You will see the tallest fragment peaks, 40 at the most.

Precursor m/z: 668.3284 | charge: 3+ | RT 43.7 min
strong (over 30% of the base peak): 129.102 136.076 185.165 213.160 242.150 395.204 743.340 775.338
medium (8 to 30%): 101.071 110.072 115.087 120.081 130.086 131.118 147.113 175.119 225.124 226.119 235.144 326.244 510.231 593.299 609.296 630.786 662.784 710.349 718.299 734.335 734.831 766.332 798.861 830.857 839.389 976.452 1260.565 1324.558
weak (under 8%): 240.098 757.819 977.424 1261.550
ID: LVLQPQSNM[Oxidation]HETVDGYR
Confidence: 0.99
Theoretical neutral mass: 2001.9578 Da
Source protein: Exocyst complex component 6 (EXOC6, Q8TAG9)
Protein positions: 316-332
Species: Homo sapiens
Residues whose order the peaks leave open: L1-V2, P5-Q6, S7-M9, G15-Y16
Marked peaks:
101.071: imm Q
110.072: imm H
136.076: imm Y
175.119: y(1)
185.165: a(2)
213.160: b(2)
226.119: internal QP
242.150: internal LQ
326.244: b(3)
395.204: y(3)
510.231: y(4)
609.296: y(5)
630.786: y(11)-CH4SO²⁺
662.784: y(11)²⁺
710.349: y(6)
718.299: y(12)-NH3²⁺
743.340: y(13)-CH4SO²⁺
766.332: y(13)-H2O²⁺
775.338: y(13)²⁺
830.857: y(14)-NH3²⁺
839.389: y(7)
976.452: y(8)
1260.565: y(11)-CH4SO
1324.558: y(11)

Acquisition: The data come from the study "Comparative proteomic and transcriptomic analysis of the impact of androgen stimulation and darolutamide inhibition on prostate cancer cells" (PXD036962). The biological source of the sample is Homo sapiens. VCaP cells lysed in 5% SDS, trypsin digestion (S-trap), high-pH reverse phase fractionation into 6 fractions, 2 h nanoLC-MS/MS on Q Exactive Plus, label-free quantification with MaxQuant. The sample: strain: VCaP; material: prostate cancer cell line. Digestion was done with trypsin. The spectra come from Q Exactive Plus, and fragmentation was by HCD.